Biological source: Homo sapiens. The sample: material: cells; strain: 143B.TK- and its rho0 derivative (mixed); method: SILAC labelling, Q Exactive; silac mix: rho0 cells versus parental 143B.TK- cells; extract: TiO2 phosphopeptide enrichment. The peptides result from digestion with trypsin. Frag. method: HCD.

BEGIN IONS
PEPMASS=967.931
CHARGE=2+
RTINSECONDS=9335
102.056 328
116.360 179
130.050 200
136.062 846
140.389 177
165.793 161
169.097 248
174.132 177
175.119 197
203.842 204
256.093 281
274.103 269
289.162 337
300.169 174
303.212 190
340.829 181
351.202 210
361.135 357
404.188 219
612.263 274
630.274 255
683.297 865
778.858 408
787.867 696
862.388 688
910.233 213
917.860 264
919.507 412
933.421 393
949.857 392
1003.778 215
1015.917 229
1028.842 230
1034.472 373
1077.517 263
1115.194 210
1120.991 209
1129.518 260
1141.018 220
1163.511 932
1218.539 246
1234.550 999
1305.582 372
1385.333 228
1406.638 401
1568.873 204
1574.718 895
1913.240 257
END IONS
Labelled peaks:
175.12 y1 +R
289.16 y2 +N
404.19 y3 +D
862.39 y7
933.42 y8 +A
1034.47 y9 +T
1163.51 y10 +E
1234.55 y11 +A
1305.58 y12 +A
1406.64 y13 +T
1574.72 y15 +PA
787.87 y15²⁺
274.10 b2 +(carb)-TE
361.14 b3 +S
630.27 b6 +PAT
778.86 y15-H2O²⁺
256.09 b2-H2O
612.26 b6-H2O
683.30 b7-H2O
169.10 internal-PA
102.06 Imm-E
Candidate: (carb)-TESPATAAETASEELDNR, 0.99
PTMs: carbamylation on the N-terminus
Calculated monoisotopic mass: 1933.8501 Da
Source protein: Structural maintenance of chromosomes protein 4 (SMC4, Q9NTJ3)
Residues: 39-56
Organism: Homo sapiens
Order not shown by the fragments: T1-E2, P4-A5, S12-L15